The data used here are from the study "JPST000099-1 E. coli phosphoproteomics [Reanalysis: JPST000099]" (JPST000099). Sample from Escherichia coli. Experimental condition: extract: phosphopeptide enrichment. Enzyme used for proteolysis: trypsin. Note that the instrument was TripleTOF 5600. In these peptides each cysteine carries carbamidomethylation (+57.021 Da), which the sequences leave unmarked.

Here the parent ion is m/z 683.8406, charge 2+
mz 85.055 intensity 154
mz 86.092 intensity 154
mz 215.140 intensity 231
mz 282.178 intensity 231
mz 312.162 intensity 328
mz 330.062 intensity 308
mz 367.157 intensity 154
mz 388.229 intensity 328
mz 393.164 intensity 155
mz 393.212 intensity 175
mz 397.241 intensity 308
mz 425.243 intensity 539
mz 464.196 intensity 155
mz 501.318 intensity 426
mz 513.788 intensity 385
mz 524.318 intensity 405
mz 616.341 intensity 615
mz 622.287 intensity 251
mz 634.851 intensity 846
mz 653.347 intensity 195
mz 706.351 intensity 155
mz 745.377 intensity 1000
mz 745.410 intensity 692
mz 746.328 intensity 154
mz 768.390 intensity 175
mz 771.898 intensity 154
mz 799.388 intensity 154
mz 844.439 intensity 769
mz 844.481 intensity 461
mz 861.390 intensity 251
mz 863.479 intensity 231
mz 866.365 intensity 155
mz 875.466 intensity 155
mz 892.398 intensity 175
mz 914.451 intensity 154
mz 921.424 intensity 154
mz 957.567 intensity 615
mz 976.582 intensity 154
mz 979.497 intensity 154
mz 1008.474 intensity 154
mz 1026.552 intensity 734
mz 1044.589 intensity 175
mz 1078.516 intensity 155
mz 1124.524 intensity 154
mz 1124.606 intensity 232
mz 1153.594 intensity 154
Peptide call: LES[Phospho]LVEDLVNR
Confidence in the match: confident, 99%
PTMs: phosphorylation on S3
Chemical formula: C55H96N15O23P
Calculated mass: 1365.6541 Da
Error: +9.2 ppm
Explained intensity: 53%
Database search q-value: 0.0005
Organism: Escherichia coli
Order taken from the database: L1-E2, S3-L4, N10-R11
Matched peaks:
mz 85.055 intensity 154 unassigned
mz 86.092 intensity 154 unassigned
mz 215.140 intensity 231 a2
mz 282.178 intensity 231 unassigned
mz 312.162 intensity 328 unassigned
mz 330.062 intensity 308 unassigned
mz 367.157 intensity 154 unassigned
mz 388.229 intensity 328 y3
mz 393.164 intensity 155 unassigned
mz 393.212 intensity 175 unassigned
mz 397.241 intensity 308 unassigned
mz 425.243 intensity 539 b4-98
mz 464.196 intensity 155 unassigned
mz 501.318 intensity 426 y4
mz 513.788 intensity 385 y9-98^2
mz 524.318 intensity 405 b5-98
mz 616.341 intensity 615 y5
mz 622.287 intensity 251 b5
mz 634.851 intensity 846 prec-98^2
mz 653.347 intensity 195 b6-98
mz 706.351 intensity 155 unassigned
mz 745.377 intensity 1000 y6
mz 745.410 intensity 692 unassigned
mz 746.328 intensity 154 unassigned
mz 768.390 intensity 175 b7-98
mz 771.898 intensity 154 unassigned
mz 799.388 intensity 154 unassigned
mz 844.439 intensity 769 y7
mz 844.481 intensity 461 unassigned
mz 861.390 intensity 251 unassigned
mz 863.479 intensity 231 unassigned
mz 866.365 intensity 155 b7
mz 875.466 intensity 155 unassigned
mz 892.398 intensity 175 unassigned
mz 914.451 intensity 154 unassigned
mz 921.424 intensity 154 unassigned
mz 957.567 intensity 615 unassigned
mz 976.582 intensity 154 unassigned
mz 979.497 intensity 154 unassigned
mz 1008.474 intensity 154 unassigned
mz 1026.552 intensity 734 y9-98
mz 1044.589 intensity 175 unassigned
mz 1078.516 intensity 155 b9
mz 1124.524 intensity 154 y9
mz 1124.606 intensity 232 unassigned
mz 1153.594 intensity 154 unassigned